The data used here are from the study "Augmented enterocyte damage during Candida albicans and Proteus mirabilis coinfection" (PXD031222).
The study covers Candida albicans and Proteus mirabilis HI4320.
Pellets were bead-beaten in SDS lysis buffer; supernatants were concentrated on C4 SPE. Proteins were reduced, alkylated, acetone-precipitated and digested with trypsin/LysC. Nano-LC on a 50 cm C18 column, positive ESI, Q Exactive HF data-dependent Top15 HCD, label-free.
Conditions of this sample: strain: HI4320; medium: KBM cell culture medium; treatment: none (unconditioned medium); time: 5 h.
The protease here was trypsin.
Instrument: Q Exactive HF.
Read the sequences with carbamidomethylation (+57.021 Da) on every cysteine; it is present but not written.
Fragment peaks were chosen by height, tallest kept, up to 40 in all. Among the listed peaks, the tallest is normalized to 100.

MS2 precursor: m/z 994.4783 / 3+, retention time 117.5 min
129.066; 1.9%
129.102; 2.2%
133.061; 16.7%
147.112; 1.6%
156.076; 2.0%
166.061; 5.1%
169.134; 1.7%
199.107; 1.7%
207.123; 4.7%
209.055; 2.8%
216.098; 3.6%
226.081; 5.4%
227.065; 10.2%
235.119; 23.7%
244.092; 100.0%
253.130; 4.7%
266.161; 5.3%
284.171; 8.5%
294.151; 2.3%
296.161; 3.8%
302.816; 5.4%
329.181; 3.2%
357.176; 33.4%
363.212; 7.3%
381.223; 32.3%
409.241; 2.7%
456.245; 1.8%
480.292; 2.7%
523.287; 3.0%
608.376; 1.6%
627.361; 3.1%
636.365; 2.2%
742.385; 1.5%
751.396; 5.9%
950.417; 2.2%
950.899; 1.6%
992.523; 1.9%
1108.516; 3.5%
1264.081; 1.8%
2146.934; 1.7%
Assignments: 147.112 -> y1 | 284.171 -> y2 | 381.223 -> y3 | 480.292 -> y4 | 627.361 -> y5 | 742.385 -> y6 | 992.523 -> y8 | 244.092 -> b2 | 357.176 -> b3 | 456.245 -> b4 | 751.396 -> b7 | 129.102 -> y1-H2O | 266.161 -> y2-H2O | 363.212 -> y3-H2O | 226.081 -> b2-H2O | 227.065 -> b2-NH3 | 216.098 -> a2 | 329.181 -> a3 | 199.107 -> internal PT | 207.123 -> internal PH-CO | 235.119 -> internal PH | 296.161 -> internal PPT | 409.241 -> internal PPTI | 523.287 -> internal PPTIN
What it could be:
- DQIVPPTINLDNQDEHCHLDFVPHK (prob. 90%)
Modified residues: only the fixed ones
Calculated monoisotopic mass: 2980.4138 Da
Precursor mass error: -0.2 ppm
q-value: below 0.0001
Taxon: Proteus mirabilis